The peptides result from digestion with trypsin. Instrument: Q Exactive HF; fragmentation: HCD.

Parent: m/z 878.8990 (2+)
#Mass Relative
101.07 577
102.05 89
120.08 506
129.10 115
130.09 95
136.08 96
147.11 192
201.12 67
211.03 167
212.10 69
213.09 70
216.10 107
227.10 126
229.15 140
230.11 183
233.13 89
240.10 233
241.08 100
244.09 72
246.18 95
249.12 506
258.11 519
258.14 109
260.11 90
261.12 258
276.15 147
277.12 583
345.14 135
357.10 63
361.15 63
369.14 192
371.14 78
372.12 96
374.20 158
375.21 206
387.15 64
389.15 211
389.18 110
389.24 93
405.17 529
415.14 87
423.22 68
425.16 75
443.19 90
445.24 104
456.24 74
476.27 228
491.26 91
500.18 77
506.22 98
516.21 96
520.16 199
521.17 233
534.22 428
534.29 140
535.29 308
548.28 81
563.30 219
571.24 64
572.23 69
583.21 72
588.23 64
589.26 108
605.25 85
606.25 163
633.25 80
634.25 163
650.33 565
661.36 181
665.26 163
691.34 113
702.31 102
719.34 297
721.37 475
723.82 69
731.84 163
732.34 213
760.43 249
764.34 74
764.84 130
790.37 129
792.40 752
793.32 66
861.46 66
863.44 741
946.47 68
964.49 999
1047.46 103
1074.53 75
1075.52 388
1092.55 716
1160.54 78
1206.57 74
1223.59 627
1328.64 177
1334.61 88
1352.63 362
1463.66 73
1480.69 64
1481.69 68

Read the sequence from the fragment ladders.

Charge 2+ and m/z 878.8990 put the neutral mass of the precursor at 1755.783 Da.

Starting from water plus a proton (19.018), the y series reads from the C-terminus:
y1 147.11: +128.09 = K
y2 276.15: +129.04 = E
y3 389.24: +113.09 = L/I
y4 476.27: +87.03 = S
y5 563.30: +87.03 = S
y6 650.33: +87.03 = S
y7 721.37: +71.04 = A
y8 792.40: +71.03 = A
y9 863.44: +71.04 = A
y10 964.49: +101.05 = T
y11 1092.55: +128.06 = Q
y12 1223.59: +131.04 = M
y13 1352.63: +129.04 = E
y14 1480.69: +128.06 = Q
Step from the final y ion to the whole peptide (MH+): 276.10 = a gap (could be E + F, in either order)

Reading from the N-terminal end, the b series starts at a proton (1.007):
b2 277.12: +276.11 = a gap (could be E + F, in either order)
b3 405.17: +128.05 = Q
b4 534.22: +129.05 = E
b5 665.26: +131.04 = M
b6 793.32: +128.06 = Q

Reading, N- to C-terminus: <276.11>QEMQTAAASSSLEK (unresolved stretches are given as masses). Each L may be isoleucine.

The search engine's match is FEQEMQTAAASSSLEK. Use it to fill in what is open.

The gap of 276.11 is FE, calculated 276.111.
The peptide's calculated mass is 1755.799 Da.

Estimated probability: 0.99
Peak labels:
imm. Q: 101.07
imm. E: 102.05
imm. F: 120.08
y1-H2O: 129.10
y1-NH3: 130.09
y1: 147.11
int. SL: 201.12
int. QT-H2O: 212.10
int. QT: 230.11
int. EQ-H2O: 240.10
a2: 249.12
int. EQ: 258.11
y2-H2O: 258.14
int. MQ: 260.11
y2: 276.15
b2: 277.12
int. MQT: 361.15
int. EQE-H2O: 369.14
int. QEM-H2O: 371.14
int. EQE: 387.15
int. QEM: 389.15
y3: 389.24
b3: 405.17
y9-H2O 2+: 423.22
y4: 476.27
a4: 506.22
b4-H2O: 516.21
b4: 534.22
y5: 563.30
y6: 650.33
b5: 665.26
y7: 721.37
y14-H2O 2+: 731.84
y14-H2O 2+ isotope: 732.34
y8: 792.40
b6: 793.32
y9: 863.44
y10-H2O: 946.47
y10: 964.49
y11-H2O: 1074.53
y11-NH3: 1075.52
y11: 1092.55
y12: 1223.59
y13-H2O: 1334.61
y13: 1352.63
y14: 1480.69
y14 isotope: 1481.69